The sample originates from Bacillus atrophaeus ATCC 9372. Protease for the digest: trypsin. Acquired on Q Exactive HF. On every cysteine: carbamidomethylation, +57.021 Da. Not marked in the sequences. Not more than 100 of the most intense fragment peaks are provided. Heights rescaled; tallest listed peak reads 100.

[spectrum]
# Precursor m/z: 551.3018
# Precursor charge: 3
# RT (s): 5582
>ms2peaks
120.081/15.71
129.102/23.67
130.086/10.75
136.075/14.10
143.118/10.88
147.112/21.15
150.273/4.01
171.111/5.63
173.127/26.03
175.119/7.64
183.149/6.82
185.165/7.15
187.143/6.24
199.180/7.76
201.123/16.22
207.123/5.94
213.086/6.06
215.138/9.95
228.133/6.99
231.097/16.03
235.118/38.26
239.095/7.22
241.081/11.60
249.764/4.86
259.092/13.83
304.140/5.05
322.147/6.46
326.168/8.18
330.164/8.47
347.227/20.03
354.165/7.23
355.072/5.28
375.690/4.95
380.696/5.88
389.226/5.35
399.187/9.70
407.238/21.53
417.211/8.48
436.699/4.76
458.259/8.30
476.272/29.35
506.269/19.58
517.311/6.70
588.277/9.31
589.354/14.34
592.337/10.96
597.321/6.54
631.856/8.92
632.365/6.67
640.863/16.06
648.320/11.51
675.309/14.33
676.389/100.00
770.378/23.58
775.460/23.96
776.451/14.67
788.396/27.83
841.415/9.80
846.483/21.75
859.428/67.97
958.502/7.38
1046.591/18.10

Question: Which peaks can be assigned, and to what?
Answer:
129.102	y_1-H2O
130.086	y_1-NH3
143.118	internal-AV-CO
147.112	y_1
171.111	internal-AV
173.127	internal-SI-CO
201.123	internal-SI
207.123	internal-PH-CO
231.097	a_2
235.118	internal-PH
241.081	b_2-H2O
259.092	b_2
304.140	internal-PHS-H2O
322.147	internal-PHS
330.164	internal-SIE
347.227	y_3
354.165	b_3-H2O
458.259	y_4-H2O
476.272	y_4
506.269	internal-PHSIA
588.277	b_5-H2O
589.354	y_5
592.337	y_11^2
631.856	y_12-H2O^2
640.863	y_12^2
675.309	b_6-H2O
676.389	y_6
775.460	y_7
788.396	b_7-H2O
846.483	y_8
859.428	b_8-H2O
958.502	b_9-H2O
1046.591	y_10

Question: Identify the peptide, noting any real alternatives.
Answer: EEIPHSIAVSIESIK
Certainty: secure